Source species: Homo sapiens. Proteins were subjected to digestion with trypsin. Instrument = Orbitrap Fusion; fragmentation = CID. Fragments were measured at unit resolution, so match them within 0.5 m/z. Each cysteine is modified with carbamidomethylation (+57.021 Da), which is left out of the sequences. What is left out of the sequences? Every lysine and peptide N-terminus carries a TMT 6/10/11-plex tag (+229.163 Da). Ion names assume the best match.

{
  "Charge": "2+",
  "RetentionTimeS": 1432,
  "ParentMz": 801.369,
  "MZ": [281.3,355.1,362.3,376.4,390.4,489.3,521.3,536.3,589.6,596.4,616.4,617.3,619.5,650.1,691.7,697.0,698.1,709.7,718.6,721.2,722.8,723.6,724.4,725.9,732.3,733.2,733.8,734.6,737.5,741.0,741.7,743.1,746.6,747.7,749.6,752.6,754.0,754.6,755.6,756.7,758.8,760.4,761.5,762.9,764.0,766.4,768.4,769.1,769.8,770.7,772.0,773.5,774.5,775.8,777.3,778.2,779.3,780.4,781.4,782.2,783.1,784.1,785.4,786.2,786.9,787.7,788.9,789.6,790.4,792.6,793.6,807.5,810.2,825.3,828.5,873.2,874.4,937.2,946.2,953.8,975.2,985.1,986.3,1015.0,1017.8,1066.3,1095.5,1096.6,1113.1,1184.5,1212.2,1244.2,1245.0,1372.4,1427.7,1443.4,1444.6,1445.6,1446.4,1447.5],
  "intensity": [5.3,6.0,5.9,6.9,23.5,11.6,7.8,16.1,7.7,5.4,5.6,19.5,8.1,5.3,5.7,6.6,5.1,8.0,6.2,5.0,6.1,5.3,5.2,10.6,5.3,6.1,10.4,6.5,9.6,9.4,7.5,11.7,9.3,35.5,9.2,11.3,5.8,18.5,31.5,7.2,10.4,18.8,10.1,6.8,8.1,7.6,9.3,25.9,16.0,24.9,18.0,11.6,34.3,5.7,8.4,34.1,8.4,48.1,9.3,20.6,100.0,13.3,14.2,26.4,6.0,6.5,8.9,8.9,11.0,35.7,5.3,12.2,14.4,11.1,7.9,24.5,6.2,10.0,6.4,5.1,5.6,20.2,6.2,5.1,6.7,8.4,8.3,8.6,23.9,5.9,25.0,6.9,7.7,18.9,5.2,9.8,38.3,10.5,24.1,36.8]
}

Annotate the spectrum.
- y2 +CK, 536.3
- y4 +CE, 825.3
- y5 +C, 985.1
- y7 +VQ, 1212.2
- b2 +CV, 489.3
- b3 +Q, 617.3
- b4 +C, 777.3
- b5 +C, 937.2
- b6 +E, 1066.3
- precursor-18^2+, 792.6

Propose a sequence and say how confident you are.
CVQCCECK [almost certain]

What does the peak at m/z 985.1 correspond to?
m/z 985.1 is assigned as y5, that is, the last 5 residues (CCECK), charge 1+.